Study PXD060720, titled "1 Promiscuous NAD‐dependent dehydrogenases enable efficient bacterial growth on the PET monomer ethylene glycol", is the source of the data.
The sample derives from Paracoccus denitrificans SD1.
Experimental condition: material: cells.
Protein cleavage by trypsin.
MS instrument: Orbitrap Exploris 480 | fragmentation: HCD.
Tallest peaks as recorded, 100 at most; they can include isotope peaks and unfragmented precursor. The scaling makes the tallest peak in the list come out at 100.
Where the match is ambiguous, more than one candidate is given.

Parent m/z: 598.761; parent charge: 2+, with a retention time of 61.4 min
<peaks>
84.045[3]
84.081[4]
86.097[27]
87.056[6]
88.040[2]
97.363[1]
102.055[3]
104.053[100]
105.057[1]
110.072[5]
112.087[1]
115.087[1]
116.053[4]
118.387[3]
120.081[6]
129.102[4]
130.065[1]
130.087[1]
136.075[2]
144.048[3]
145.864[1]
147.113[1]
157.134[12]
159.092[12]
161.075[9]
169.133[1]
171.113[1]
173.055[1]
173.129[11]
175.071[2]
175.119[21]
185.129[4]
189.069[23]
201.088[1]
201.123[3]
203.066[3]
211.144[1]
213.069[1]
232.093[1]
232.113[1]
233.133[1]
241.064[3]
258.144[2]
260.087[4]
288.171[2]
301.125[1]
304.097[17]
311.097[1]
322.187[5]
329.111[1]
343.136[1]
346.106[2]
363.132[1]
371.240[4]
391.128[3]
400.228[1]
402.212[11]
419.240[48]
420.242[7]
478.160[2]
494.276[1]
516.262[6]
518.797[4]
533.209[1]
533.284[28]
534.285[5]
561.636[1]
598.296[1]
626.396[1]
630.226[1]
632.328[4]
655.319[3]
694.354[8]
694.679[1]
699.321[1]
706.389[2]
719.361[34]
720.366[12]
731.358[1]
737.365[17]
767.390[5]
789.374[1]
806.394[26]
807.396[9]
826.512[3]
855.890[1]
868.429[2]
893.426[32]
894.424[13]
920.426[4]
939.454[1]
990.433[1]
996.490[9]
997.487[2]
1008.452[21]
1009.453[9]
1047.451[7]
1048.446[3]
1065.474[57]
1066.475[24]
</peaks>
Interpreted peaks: 87.056: immonium N; 88.040: immonium D; 104.053: immonium M; 105.057: immonium M M+1; 112.087: immonium R-17; 120.081: immonium F; 159.092: immonium W; 161.075: a2; 173.055: internal GD; 175.071: internal SS; 175.119: y1; 189.069: b2; 203.066: internal DS; 260.087: internal GDS; 304.097: b3; 322.187: y2; 363.132: a4; 391.128: b4; 402.212: y3-17; 419.240: y3; 420.242: y3 M+1; 478.160: b5; 533.284: y4; 534.285: y4 M+1; 719.361: y5; 720.366: y5 M+1; 789.374: y6-17; 806.394: y6; 807.396: y6 M+1; 893.426: y7; 894.424: y7 M+1; 1008.452: y8; 1009.453: y8 M+1; 1065.474: y9; 1066.475: y9 M+1
Candidates:
#1 MGDSSWNPFR, probability 99%
Modified residues: none
Elemental formula: C52H73N15O16S
Monoisotopic mass: 1195.5080 Da
Explained intensity: 72%
Backbone bonds with an ion: 9 of 9
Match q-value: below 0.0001
Protein match: Lipoprotein (Pden_4100, A1B9H2)
Location: 22-31
Species: Paracoccus denitrificans